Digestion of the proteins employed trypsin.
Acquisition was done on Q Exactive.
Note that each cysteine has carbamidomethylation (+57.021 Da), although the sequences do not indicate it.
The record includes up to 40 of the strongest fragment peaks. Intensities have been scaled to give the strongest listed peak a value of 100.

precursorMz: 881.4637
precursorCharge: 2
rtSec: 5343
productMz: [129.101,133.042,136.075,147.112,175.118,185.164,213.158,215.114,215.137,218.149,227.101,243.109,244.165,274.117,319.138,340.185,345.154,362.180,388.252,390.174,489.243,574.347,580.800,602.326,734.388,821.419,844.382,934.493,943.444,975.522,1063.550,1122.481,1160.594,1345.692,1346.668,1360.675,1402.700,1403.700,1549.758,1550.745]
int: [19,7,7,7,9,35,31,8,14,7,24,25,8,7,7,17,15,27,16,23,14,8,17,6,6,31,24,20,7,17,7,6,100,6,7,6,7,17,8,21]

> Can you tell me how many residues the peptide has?
Residues: 18.

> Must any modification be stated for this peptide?
No modification to report.

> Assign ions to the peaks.
147.11: y1 +K; 218.15: y2 +A; 388.25: y4 +AV; 574.35: y6 +SV; 734.39: y7 +C; 821.42: y8 +S; 934.49: y9 +I; 1063.55: y10 +E; 1160.59: y11 +P; 580.80: y11^2; 1345.69: y14 +GGA; 1402.70: y15 +G; 1549.76: y16 +F; 213.16: b2 +IV; 602.33: b7; 129.10: y1-H2O; 185.16: a2; 227.10: PE internal; 243.11: GGGA internal; 319.14: FGGG internal; 340.19: PEI internal; 133.04: imm C(cam)

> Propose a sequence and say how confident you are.
IVFGGGAPEISCSVAVAK
Estimated confidence: 99%
Not ruled out: none

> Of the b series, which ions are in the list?
b2 and b7.

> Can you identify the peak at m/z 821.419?
m/z 821.419 is due to y8, that is, the last 8 residues (SCSVAVAK), charge 1+.